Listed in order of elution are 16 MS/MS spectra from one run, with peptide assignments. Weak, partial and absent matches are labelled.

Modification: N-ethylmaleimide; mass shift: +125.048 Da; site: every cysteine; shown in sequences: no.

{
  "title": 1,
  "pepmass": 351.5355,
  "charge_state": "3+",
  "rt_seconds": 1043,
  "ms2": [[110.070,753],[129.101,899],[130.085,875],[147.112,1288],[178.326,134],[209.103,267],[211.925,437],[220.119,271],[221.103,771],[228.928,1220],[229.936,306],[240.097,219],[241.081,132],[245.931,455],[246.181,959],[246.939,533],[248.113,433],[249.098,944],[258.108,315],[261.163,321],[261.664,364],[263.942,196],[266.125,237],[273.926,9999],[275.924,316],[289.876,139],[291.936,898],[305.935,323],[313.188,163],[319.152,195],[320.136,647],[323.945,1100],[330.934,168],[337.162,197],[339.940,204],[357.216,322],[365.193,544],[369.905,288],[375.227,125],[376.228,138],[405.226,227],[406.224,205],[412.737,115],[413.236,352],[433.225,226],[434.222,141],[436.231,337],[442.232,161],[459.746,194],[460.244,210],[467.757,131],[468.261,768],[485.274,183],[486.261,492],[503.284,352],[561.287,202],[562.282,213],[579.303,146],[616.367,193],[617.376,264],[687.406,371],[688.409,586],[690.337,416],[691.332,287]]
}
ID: VQHAIQEVK with an M+1 precursor
Reliability: 99%
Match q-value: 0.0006
Identified fragments:
| m/z | ion |
|---|---|
| 110.070 | H immonium |
| 129.101 | y1-H2O |
| 130.085 | y1-NH3 |
| 147.112 | y1 |
| 246.181 | y2 |
| 313.188 | internal AIQ |
| 337.162 | internal QHA |
| 357.216 | y3-H2O |
| 365.193 | b3 |
| 375.227 | y3 |
| 412.737 | y7++ |
| 413.236 | y7++ isotope |
| 436.231 | b4 |
| 442.232 | internal AIQE |
| 467.757 | y8-H2O++ |
| 468.261 | y8-H2O++ isotope |
| 485.274 | y4-H2O |
| 486.261 | y4-NH3 |
| 503.284 | y4 |
| 616.367 | y5 |
| 617.376 | y5 isotope |
| 687.406 | y6 |
| 688.409 | y6 isotope |

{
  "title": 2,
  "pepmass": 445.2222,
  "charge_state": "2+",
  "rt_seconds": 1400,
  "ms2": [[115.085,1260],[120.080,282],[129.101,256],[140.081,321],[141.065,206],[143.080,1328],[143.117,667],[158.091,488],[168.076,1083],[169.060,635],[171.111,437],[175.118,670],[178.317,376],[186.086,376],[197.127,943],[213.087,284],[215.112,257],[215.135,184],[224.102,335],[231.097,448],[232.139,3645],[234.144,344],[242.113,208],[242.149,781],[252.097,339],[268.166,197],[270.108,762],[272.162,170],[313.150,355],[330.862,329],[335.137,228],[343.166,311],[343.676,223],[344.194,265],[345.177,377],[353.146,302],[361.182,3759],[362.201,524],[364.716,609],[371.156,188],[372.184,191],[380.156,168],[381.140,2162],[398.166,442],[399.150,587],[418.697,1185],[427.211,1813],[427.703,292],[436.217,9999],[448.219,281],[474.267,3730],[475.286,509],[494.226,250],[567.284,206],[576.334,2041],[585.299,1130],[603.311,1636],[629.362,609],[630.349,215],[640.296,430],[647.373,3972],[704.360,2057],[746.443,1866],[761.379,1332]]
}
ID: QGTELEGR
Reliability: 99%
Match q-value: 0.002
Termini: one end was not made by the enzyme
Identified fragments:
| m/z | ion |
|---|---|
| 158.091 | a2 |
| 168.076 | b2-H2O |
| 169.060 | b2-NH3 |
| 175.118 | y1 |
| 186.086 | b2 |
| 213.087 | internal TE-H2O |
| 215.112 | y2-NH3 |
| 231.097 | internal TE |
| 232.139 | y2 |
| 270.108 | b3-NH3 |
| 343.166 | y3-H2O |
| 343.676 | y6-H2O++ |
| 361.182 | y3 |
| 372.184 | y7-H2O++ |
| 398.166 | b4-H2O |
| 399.150 | b4-NH3 |
| 436.217 | parent-H2O++ |
| 474.267 | y4 |
| 585.299 | y5-H2O |
| 603.311 | y5 |
| 640.296 | b6-H2O |
| 704.360 | y6 |
| 761.379 | y7 |

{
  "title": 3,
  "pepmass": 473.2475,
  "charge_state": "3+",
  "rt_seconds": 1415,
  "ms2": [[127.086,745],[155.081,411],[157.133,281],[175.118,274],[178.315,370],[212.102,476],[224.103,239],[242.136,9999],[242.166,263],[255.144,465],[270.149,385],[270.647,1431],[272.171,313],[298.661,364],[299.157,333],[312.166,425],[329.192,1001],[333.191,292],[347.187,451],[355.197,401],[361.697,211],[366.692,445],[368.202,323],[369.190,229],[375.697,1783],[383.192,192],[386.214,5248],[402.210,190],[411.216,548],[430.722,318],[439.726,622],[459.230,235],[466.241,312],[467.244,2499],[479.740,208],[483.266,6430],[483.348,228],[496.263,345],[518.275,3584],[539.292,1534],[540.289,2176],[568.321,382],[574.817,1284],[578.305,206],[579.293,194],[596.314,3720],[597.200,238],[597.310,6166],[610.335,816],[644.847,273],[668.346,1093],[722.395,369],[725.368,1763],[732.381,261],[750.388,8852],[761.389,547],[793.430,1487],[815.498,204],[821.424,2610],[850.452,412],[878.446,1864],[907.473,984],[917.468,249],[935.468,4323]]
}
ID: ES(-18.01)ALRGPGAGGPGGPR
Reliability: 80%
Next best: E(-18.01)SALRGPGAGGPGGPR 5%
The doubt is over which residue is modified.
Identified fragments for the first candidate:
| m/z | ion |
|---|---|
| 127.086 | internal GP-CO |
| 155.081 | internal GP |
| 175.118 | y1 |
| 212.102 | internal GPG |
| 242.136 | y5++ |
| 255.144 | y2-NH3 |
| 270.149 | b5++ |
| 270.647 | y6++ |
| 272.171 | y2 |
| 298.661 | b6++ |
| 299.157 | y7++ |
| 312.166 | y3-NH3 |
| 329.192 | y3 |
| 347.187 | b7++ |
| 355.197 | a4 |
| 366.692 | b8-H2O++ |
| 368.202 | y4-H2O |
| 369.190 | y4-NH3 |
| 375.697 | b8++ |
| 383.192 | b4 |
| 386.214 | y4 |
| 402.210 | b9-H2O++ |
| 411.216 | b9++ |
| 430.722 | b10-H2O++ |
| 439.726 | b10++ |
| 459.230 | b11-H2O++ |
| 466.241 | y5-NH3 |
| 467.244 | parent-H2O+++ |
| 483.266 | y5 |
| 518.275 | y12++ |
| 539.292 | b5 |
| 540.289 | y6 |
| 568.321 | a6 |
| 574.817 | y13++ |
| 578.305 | b6-H2O |
| 579.293 | b6-NH3 |
| 596.314 | b6 |
| 597.310 | y7 |
| 610.335 | y14++ |
| 644.847 | y15++ |
| 668.346 | y8 |
| 722.395 | a8 |
| 725.368 | y9 |
| 732.381 | b8-H2O |
| 750.388 | b8 |
| 793.430 | a9 |
| 821.424 | b9 |
| 850.452 | a10 |
| 878.446 | b10 |
| 907.473 | a11 |
| 935.468 | b11 |

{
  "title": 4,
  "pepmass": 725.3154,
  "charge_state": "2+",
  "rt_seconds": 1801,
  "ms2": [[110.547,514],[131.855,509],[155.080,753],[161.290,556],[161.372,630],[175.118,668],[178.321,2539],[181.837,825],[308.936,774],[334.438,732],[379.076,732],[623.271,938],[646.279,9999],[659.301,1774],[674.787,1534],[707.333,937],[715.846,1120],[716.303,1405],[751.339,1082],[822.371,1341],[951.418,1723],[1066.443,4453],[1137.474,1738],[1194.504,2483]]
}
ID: TGPGADEAQTW(+31.99)ER
Reliability: 85%
Next best: anything else 15%
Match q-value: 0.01
Identified fragments:
| m/z | ion |
|---|---|
| 155.080 | internal GP |
| 175.118 | y1 |
| 623.271 | y4 |
| 646.279 | y11++ |
| 674.787 | y12++ |
| 716.303 | parent-H2O++ |
| 751.339 | y5 |
| 822.371 | y6 |
| 951.418 | y7 |
| 1066.443 | y8 |
| 1137.474 | y9 |
| 1194.504 | y10 |

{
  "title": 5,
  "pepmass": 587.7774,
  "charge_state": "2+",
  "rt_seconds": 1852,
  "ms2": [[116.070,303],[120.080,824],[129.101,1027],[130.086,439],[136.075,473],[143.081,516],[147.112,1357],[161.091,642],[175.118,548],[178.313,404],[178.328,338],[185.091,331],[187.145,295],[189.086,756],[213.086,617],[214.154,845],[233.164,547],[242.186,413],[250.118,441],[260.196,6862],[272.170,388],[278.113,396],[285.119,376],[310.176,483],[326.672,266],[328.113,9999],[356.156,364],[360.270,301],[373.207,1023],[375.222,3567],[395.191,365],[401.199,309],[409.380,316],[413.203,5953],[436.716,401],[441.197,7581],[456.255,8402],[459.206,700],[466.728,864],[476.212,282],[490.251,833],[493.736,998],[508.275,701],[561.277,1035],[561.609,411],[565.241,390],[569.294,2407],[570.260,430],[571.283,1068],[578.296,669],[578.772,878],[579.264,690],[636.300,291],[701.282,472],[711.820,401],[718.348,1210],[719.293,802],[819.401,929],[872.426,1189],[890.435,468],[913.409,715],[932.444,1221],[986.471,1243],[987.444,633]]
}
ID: STNAT(-18.01)FDPSPR
Reliability: 70%
Next best: anything else 30%
Identified fragments:
| m/z | ion |
|---|---|
| 120.080 | F immonium |
| 161.091 | a2 |
| 175.118 | y1 |
| 189.086 | b2 |
| 272.170 | y2 |
| 285.119 | b3-H2O |
| 356.156 | b4-H2O |
| 401.199 | y7++ |
| 436.716 | y8++ |
| 456.255 | y4 |
| 493.736 | y9++ |
| 571.283 | y5 |
| 578.772 | parent-H2O++ |
| 579.264 | parent-NH3++ |
| 701.282 | b7-H2O |
| 718.348 | y6 |
| 719.293 | b7 |
| 872.426 | y8 |
| 986.471 | y9 |

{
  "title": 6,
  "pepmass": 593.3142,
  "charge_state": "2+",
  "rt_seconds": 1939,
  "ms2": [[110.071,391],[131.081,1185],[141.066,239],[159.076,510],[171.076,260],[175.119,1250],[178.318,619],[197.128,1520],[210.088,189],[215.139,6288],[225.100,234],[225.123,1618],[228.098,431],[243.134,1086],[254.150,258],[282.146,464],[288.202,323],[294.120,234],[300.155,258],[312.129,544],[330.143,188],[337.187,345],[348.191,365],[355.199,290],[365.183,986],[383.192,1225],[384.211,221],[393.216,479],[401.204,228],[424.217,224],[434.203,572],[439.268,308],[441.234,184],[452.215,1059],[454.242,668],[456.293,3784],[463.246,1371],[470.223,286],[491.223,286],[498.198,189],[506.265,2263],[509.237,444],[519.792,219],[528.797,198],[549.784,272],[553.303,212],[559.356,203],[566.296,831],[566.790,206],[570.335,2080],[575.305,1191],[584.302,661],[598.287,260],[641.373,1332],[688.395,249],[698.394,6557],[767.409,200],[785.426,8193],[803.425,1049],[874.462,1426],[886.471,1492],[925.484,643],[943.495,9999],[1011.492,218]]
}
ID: EIGTSGANPAIR
Reliability: 99%
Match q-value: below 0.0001
Termini: one end was not made by the enzyme
Identified fragments:
| m/z | ion |
|---|---|
| 131.081 | internal GT-CO |
| 141.066 | internal GT-H2O |
| 159.076 | internal GT |
| 175.119 | y1 |
| 215.139 | a2 |
| 225.123 | b2-H2O |
| 243.134 | b2 |
| 282.146 | b3-H2O |
| 288.202 | y2 |
| 300.155 | b3 |
| 330.143 | internal SGAN |
| 383.192 | b4-H2O |
| 384.211 | y8-H2O++ |
| 393.216 | y8++ |
| 401.204 | b4 |
| 439.268 | y4-NH3 |
| 456.293 | y4 |
| 463.246 | y10-H2O++ |
| 470.223 | b5-H2O |
| 519.792 | y11-H2O++ |
| 528.797 | y11++ |
| 553.303 | y5-NH3 |
| 570.335 | y5 |
| 598.287 | b7-H2O |
| 641.373 | y6 |
| 698.394 | y7 |
| 767.409 | y8-H2O |
| 785.426 | y8 |
| 886.471 | y9 |
| 925.484 | y10-H2O |
| 943.495 | y10 |

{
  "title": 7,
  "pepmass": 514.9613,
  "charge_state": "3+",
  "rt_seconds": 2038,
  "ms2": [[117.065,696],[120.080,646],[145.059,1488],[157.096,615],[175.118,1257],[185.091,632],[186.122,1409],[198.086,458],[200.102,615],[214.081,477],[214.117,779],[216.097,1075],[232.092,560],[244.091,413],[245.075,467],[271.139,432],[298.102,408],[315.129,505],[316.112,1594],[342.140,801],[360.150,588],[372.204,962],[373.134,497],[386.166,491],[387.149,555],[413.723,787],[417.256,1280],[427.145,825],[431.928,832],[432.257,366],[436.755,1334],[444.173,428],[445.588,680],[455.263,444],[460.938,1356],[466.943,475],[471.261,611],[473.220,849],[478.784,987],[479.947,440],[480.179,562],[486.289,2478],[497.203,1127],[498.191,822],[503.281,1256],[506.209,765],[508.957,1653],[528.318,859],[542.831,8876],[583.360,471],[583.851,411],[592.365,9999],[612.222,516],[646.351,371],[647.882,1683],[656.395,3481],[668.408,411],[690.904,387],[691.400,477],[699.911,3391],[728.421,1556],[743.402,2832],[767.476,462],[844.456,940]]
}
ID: SGSQVLVALRN(+0.98)NRK
Reliability: 95%
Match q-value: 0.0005
Identified fragments:
| m/z | ion |
|---|---|
| 117.065 | a2 |
| 145.059 | b2 |
| 198.086 | internal SQ-H2O |
| 214.081 | b3-H2O |
| 216.097 | internal SQ |
| 232.092 | b3 |
| 342.140 | b4-H2O |
| 360.150 | b4 |
| 417.256 | y3 |
| 436.755 | y7++ |
| 466.943 | y12+++ |
| 486.289 | y8++ |
| 508.957 | parent-H2O+++ |
| 542.831 | y9++ |
| 583.851 | y10-NH3++ |
| 592.365 | y10++ |
| 647.882 | y11-NH3++ |
| 656.395 | y11++ |
| 690.904 | y12-H2O++ |
| 691.400 | y12-NH3++ |
| 699.911 | y12++ |
| 728.421 | y13++ |

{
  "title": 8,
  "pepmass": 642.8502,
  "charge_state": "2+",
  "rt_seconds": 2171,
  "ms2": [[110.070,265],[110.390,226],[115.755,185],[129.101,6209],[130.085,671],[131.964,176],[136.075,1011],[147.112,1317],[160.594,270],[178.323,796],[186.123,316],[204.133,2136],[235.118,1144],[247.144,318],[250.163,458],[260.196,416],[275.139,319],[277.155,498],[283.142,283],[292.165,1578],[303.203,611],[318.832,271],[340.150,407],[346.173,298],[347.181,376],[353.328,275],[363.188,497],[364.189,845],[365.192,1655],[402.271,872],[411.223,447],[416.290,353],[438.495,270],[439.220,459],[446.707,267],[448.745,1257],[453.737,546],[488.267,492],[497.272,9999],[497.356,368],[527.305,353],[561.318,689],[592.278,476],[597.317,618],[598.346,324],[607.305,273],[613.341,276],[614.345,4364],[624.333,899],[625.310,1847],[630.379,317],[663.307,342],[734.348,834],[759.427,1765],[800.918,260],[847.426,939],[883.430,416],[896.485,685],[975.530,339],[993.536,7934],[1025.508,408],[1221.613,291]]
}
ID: YKPHEIDAALK
Reliability: 99%
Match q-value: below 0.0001
Termini: one end was not made by the enzyme
Identified fragments:
| m/z | ion |
|---|---|
| 110.070 | H immonium |
| 129.101 | y1-H2O |
| 130.085 | y1-NH3 |
| 136.075 | Y immonium |
| 147.112 | y1 |
| 235.118 | internal PH |
| 260.196 | y2 |
| 275.139 | b2-NH3 |
| 292.165 | b2 |
| 402.271 | y4 |
| 448.745 | y8++ |
| 488.267 | y9-H2O++ |
| 497.272 | y9++ |
| 561.318 | y10++ |
| 630.379 | y6 |
| 663.307 | internal PHEIDA |
| 759.427 | y7 |
| 883.430 | b7 |
| 896.485 | y8 |
| 975.530 | y9-H2O |
| 993.536 | y9 |
| 1025.508 | b9 |

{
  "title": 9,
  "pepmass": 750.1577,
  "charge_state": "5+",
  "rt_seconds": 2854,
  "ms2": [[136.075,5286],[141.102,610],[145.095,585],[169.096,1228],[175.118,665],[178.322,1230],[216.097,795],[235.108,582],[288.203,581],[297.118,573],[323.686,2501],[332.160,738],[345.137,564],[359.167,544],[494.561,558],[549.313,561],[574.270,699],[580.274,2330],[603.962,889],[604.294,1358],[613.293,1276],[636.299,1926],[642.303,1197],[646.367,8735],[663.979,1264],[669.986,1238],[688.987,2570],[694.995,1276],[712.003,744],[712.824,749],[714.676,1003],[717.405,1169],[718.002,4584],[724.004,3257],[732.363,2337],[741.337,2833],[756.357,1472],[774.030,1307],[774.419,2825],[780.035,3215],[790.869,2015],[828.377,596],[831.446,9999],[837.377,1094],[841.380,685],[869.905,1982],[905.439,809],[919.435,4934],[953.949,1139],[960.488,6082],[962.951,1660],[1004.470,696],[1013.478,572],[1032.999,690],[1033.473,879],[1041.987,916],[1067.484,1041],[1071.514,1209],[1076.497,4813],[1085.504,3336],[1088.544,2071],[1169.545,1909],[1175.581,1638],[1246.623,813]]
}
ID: TAGVNHAAN(+0.98)GAHGQHGVTGVSTGSPAYASQEGGAPFNLR
Reliability: 85%
Next best: TAGVN(+0.98)HAANGAHGQHGVTGVSTGSPAYASQEGGAPFNLR 5%
The doubt is over which residue is modified.
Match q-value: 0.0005
Identified fragments for the first candidate:
| m/z | ion |
|---|---|
| 136.075 | Y immonium |
| 141.102 | internal PA-CO |
| 145.095 | a2 |
| 169.096 | internal PA |
| 175.118 | y1 |
| 216.097 | internal SQ |
| 235.108 | internal AY |
| 288.203 | y2 |
| 323.686 | y5++ |
| 332.160 | internal PAY |
| 345.137 | internal SQE |
| 494.561 | b16+++ |
| 549.313 | y4 |
| 613.293 | b20+++ |
| 642.303 | b21+++ |
| 646.367 | y5 |
| 694.995 | b23+++ |
| 712.824 | b15++ |
| 717.405 | y6 |
| 724.004 | b24+++ |
| 741.337 | b16++ |
| 756.357 | b25+++ |
| 774.419 | y7 |
| 780.035 | b26+++ |
| 790.869 | b17++ |
| 831.446 | y8 |
| 837.377 | b9 |
| 869.905 | b19++ |
| 919.435 | b20++ |
| 953.949 | b21-H2O++ |
| 960.488 | y9 |
| 962.951 | b21++ |
| 1004.470 | b22-H2O++ |
| 1013.478 | b22++ |
| 1033.473 | b23-NH3++ |
| 1041.987 | b23++ |
| 1071.514 | y10-NH3 |
| 1076.497 | b24-H2O++ |
| 1085.504 | b24++ |
| 1088.544 | y10 |
| 1169.545 | b26++ |
| 1175.581 | y11 |
| 1246.623 | y12 |

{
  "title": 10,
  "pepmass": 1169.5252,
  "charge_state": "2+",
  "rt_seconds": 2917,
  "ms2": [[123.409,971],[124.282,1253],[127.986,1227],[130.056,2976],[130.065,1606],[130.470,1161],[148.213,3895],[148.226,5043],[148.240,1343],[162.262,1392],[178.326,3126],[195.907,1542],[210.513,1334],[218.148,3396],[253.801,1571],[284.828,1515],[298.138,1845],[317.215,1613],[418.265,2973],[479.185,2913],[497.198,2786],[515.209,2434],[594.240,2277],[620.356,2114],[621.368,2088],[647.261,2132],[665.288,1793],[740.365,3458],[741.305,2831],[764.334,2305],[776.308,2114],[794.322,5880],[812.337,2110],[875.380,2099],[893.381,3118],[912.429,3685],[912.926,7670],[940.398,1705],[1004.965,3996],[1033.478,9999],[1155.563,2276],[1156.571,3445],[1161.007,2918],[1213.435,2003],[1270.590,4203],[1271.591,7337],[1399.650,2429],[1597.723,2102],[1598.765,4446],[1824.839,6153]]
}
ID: SGEGPSPEAQQN(+0.98)GWYETTTVAK
Reliability: 90%
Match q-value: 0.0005
Identified fragments:
| m/z | ion |
|---|---|
| 218.148 | y2 |
| 298.138 | internal PEA |
| 317.215 | y3 |
| 418.265 | y4 |
| 497.198 | b6-H2O |
| 515.209 | b6 |
| 620.356 | y6 |
| 741.305 | b8 |
| 794.322 | b9-H2O |
| 812.337 | b9 |
| 912.429 | y16++ |
| 912.926 | y16++ isotope |
| 940.398 | b10 |
| 1155.563 | y10 |
| 1161.007 | parent-NH3++ |
| 1270.590 | y11 |
| 1597.723 | y14 |

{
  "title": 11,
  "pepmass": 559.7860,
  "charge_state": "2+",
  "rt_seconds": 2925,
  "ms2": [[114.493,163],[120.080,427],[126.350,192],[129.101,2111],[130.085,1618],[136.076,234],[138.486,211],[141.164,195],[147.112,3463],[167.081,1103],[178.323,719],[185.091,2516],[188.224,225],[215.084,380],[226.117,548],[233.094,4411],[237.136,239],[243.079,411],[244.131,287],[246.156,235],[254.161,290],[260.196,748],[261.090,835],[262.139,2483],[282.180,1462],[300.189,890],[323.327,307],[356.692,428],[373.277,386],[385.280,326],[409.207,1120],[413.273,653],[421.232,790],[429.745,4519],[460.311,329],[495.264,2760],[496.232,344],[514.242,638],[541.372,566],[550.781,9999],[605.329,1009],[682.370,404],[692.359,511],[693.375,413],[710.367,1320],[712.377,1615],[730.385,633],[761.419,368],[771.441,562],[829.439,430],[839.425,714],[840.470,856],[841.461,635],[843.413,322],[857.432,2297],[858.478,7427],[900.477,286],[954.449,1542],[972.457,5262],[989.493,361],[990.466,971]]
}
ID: EMPRPVFDK
Reliability: 99%
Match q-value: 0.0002
Termini: one end was not made by the enzyme
Identified fragments:
| m/z | ion |
|---|---|
| 120.080 | F immonium |
| 129.101 | y1-H2O |
| 130.085 | y1-NH3 |
| 147.112 | y1 |
| 233.094 | a2 |
| 243.079 | b2-H2O |
| 244.131 | y2-H2O |
| 254.161 | internal PR |
| 261.090 | b2 |
| 262.139 | y2 |
| 409.207 | y3 |
| 421.232 | y7-NH3++ |
| 429.745 | y7++ |
| 495.264 | y8++ |
| 496.232 | b4-H2O |
| 514.242 | b4 |
| 550.781 | parent-H2O++ |
| 605.329 | y5 |
| 682.370 | a6 |
| 692.359 | b6-H2O |
| 710.367 | b6 |
| 712.377 | internal PRPVFD |
| 829.439 | a7 |
| 839.425 | b7-H2O |
| 840.470 | y7-H2O |
| 841.461 | y7-NH3 |
| 857.432 | b7 |
| 858.478 | y7 |
| 954.449 | b8-H2O |
| 972.457 | b8 |

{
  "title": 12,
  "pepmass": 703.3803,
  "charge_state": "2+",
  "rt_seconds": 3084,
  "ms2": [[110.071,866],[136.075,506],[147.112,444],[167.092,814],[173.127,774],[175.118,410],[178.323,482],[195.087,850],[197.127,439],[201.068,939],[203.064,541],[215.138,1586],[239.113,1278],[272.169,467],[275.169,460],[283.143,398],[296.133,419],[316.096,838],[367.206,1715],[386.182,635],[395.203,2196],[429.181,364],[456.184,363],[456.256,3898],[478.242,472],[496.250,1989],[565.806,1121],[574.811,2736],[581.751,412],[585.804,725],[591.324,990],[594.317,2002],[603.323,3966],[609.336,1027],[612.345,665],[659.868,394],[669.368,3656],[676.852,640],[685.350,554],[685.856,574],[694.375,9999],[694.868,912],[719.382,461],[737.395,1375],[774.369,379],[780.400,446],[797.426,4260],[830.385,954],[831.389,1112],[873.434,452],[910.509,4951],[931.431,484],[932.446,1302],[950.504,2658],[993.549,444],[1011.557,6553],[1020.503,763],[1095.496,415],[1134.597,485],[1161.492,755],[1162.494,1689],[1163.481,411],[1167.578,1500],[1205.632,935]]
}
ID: SLGHTLQGGVPSPR
Reliability: 99%
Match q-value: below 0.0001
Termini: one end was not made by the enzyme
Identified fragments:
| m/z | ion |
|---|---|
| 110.071 | H immonium |
| 167.092 | internal GH-CO |
| 173.127 | a2 |
| 175.118 | y1 |
| 195.087 | internal GH |
| 197.127 | internal VP |
| 215.138 | internal TL |
| 239.113 | internal HT |
| 272.169 | y2 |
| 296.133 | internal GHT |
| 367.206 | a4 |
| 395.203 | b4 |
| 456.256 | y4 |
| 478.242 | b5-H2O |
| 496.250 | b5 |
| 565.806 | y11-H2O++ |
| 574.811 | y11++ |
| 591.324 | b6-H2O |
| 594.317 | y12-H2O++ |
| 603.323 | y12++ |
| 609.336 | b6 |
| 612.345 | y6 |
| 659.868 | y13++ |
| 669.368 | y7 |
| 694.375 | parent-H2O++ |
| 694.868 | parent-NH3++ |
| 719.382 | b7-H2O |
| 737.395 | b7 |
| 780.400 | y8-NH3 |
| 797.426 | y8 |
| 910.509 | y9 |
| 950.504 | b10 |
| 993.549 | y10-H2O |
| 1011.557 | y10 |
| 1134.597 | b12 |
| 1205.632 | y12 |

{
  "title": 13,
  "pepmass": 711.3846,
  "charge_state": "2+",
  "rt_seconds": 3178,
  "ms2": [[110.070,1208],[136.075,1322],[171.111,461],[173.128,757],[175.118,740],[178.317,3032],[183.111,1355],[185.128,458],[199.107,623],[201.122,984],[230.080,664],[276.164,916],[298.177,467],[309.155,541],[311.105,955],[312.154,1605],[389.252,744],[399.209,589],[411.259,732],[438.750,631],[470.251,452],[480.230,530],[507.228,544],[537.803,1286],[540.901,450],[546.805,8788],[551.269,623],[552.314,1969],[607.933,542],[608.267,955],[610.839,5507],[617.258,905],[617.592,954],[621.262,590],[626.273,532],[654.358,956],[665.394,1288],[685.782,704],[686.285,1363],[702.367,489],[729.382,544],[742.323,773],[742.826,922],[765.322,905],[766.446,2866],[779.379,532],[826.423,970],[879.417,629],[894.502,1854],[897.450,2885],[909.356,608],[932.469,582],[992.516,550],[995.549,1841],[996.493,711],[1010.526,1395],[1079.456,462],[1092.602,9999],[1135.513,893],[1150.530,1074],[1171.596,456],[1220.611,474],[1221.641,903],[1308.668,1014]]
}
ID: LSQ(+0.98)PTQTLYITR
Reliability: 99%
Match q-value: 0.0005
Identified fragments:
| m/z | ion |
|---|---|
| 136.075 | Y immonium |
| 171.111 | internal PT-CO |
| 173.128 | a2 |
| 175.118 | y1 |
| 183.111 | b2-H2O |
| 199.107 | internal PT |
| 201.122 | b2 |
| 276.164 | y2 |
| 312.154 | b3-H2O |
| 389.252 | y3 |
| 438.750 | y7-H2O++ |
| 537.803 | y9-H2O++ |
| 546.805 | y9++ |
| 552.314 | y4 |
| 665.394 | y5 |
| 702.367 | parent-H2O++ |
| 766.446 | y6 |
| 894.502 | y7 |
| 995.549 | y8 |
| 1092.602 | y9 |
| 1221.641 | y10 |
| 1308.668 | y11 |

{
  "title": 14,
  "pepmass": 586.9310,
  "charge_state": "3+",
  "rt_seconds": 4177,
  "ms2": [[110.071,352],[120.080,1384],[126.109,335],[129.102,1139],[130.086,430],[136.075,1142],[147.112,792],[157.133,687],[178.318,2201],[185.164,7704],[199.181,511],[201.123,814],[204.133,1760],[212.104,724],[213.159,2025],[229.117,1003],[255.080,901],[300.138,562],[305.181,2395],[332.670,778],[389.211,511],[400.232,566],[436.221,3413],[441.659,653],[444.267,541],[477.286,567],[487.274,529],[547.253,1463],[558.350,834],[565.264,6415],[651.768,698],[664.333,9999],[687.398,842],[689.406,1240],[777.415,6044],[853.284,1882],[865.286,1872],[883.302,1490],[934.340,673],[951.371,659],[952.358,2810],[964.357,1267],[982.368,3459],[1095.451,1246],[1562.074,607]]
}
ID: LVDVSNDSVIVEMTGK, carrying an iron(III) ion in place of three protons (+52.911 Da) at an undetermined site
Reliability: 90%
Identified fragments:
| m/z | ion |
|---|---|
| 129.102 | y1-H2O |
| 130.086 | y1-NH3 |
| 147.112 | y1 |
| 185.164 | a2 |
| 201.123 | internal VE-CO |
| 204.133 | y2 |
| 213.159 | b2 |
| 229.117 | internal VE |
| 305.181 | y3 |
| 332.670 | y6++ |
| 389.211 | y7++ |
| 436.221 | y4 |
| 547.253 | y5-H2O |
| 565.264 | y5 |
| 664.333 | y6 |
| 777.415 | y7 |
| 865.286 | b8-H2O |
| 883.302 | b8 |
| 964.357 | b9-H2O |
| 982.368 | b9 |
| 1095.451 | b10 |

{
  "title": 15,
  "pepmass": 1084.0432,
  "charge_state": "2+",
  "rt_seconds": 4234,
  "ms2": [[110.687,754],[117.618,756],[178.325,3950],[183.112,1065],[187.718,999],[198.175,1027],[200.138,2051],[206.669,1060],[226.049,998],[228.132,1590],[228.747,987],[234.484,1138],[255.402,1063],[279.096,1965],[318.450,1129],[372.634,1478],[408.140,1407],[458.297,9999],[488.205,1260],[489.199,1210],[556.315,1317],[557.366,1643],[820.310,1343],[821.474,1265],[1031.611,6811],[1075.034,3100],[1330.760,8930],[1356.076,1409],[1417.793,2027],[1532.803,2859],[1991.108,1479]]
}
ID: QVYDEDSPTTPLYTVPTLK
Reliability: 70%
Next best: QVYDEDSPTTPLYTVPTIK 20%
I/L variants: identical fragment masses.
Identified fragments for the first candidate:
| m/z | ion |
|---|---|
| 200.138 | a2 |
| 228.132 | b2 |
| 279.096 | internal YD |
| 408.140 | internal YDE |
| 458.297 | y4 |
| 489.199 | b4-NH3 |
| 557.366 | y5 |
| 821.474 | y7 |
| 1031.611 | y9 |
| 1075.034 | parent-H2O++ |
| 1330.760 | y12 |
| 1417.793 | y13 |

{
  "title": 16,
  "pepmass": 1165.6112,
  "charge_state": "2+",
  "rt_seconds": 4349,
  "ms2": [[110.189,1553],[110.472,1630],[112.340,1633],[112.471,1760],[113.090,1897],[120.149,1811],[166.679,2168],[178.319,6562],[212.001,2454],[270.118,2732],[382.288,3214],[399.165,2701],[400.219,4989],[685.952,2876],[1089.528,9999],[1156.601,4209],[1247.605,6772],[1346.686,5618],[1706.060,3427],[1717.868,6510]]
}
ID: SLQALVTNGVVSAPLYDSTTHR with an M+1 precursor
Reliability: 60%
Next best: anything else 40%
Identified fragments:
| m/z | ion |
|---|---|
| 400.219 | b4 |
| 1089.528 | y9 |
| 1156.601 | parent-NH3++ |
| 1247.605 | y11 |
| 1346.686 | y12 |
| 1717.868 | y16 |

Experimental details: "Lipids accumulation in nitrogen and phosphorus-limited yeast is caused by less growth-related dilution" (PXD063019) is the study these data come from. Species in the dataset: Yarrowia lipolytica and Rhodotorula toruloides. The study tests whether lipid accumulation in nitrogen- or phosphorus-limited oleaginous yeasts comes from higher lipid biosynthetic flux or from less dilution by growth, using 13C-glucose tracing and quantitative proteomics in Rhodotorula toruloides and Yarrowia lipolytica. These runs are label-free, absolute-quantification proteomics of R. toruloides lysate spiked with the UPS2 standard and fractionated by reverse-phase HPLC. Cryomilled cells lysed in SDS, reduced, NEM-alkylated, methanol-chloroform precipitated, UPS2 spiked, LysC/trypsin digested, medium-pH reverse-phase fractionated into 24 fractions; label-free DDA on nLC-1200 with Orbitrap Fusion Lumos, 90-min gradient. The proteins were cleaved with trypsin. The technique used to fragment the peptides was HCD.